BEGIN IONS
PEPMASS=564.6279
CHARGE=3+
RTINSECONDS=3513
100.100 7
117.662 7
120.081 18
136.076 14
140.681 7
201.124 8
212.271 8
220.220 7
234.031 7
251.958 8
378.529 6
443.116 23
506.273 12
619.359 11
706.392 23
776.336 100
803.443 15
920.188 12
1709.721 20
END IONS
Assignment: FMREPDIPSLMLSR
Match probability: 90%
Modified residues: none
Monoisotopic mass: 1690.8535 Da
Precursor error: +5.0 ppm
Explained intensity: 60%
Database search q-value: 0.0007
Protein: Aspartyl/glutamyl-tRNA(Asn/Gln) amidotransferase subunit B (gatB, A0AA87TEE4)
Protein positions: 285-298
Ion assignments:
mz,ion
120.08,imm(F)
201.12,int(SL)
506.27,y4
619.36,y5
706.39,y6
776.34,b6
803.44,y7

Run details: Recorded for this sample: material: cell pellet. Digestion enzyme: trypsin. Instrument: Q Exactive.